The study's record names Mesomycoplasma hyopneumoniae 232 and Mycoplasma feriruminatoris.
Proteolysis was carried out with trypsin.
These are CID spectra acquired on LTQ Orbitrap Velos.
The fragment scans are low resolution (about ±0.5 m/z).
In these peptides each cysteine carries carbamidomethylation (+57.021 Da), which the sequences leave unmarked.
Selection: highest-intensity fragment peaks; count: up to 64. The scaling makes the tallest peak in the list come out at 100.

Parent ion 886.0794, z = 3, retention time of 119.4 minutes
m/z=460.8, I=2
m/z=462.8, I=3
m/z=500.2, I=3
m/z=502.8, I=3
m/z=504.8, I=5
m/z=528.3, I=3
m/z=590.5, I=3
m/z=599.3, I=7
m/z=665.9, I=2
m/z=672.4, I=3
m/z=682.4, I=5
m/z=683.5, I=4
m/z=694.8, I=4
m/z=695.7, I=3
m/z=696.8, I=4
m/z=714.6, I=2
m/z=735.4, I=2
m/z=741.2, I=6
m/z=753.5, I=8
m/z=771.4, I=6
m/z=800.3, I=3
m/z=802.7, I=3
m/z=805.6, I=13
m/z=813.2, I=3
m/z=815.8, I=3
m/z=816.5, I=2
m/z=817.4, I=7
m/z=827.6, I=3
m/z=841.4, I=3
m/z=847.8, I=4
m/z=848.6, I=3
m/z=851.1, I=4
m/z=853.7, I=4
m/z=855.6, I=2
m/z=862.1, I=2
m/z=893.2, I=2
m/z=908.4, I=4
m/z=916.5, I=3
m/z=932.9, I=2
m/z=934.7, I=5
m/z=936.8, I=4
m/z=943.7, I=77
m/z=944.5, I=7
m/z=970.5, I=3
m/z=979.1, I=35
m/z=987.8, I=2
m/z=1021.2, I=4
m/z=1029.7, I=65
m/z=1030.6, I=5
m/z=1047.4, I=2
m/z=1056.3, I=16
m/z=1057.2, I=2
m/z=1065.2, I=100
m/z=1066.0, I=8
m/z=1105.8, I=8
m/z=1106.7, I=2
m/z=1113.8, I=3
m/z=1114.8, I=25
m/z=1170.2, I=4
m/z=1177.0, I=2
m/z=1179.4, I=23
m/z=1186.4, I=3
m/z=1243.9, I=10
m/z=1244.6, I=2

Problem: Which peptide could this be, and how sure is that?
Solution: GLEEVATAYLEDWDRPEFMQEK
Posterior probability: 0.99

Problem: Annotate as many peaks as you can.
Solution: 908.4 y7, 805.6 y12^2, 943.7 y14^2, 979.1 y15^2, 1029.7 y16^2, 1065.2 y17^2, 1114.8 y18^2, 1243.9 y20^2, 528.3 b5, 599.3 b6, 771.4 b8, 916.5 b9-H2O, 1056.3 y17-H2O^2 or y17-NH3^2, 1179.4 y9 or y19^2

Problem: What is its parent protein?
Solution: NADH oxidase (NOxase) (nox, Q601A3, Mesomycoplasma hyopneumoniae), residues 354 to 375.

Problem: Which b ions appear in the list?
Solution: b5, b6 and b8.

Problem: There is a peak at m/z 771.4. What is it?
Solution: The peak at m/z 771.4 is b8: the first 8 residues (GLEEVATA), charge 1+.

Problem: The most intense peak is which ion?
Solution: Peak m/z 1065.2 -> y17^2: the last 17 residues (ATAYLEDWDRPEFMQEK), charge 2+.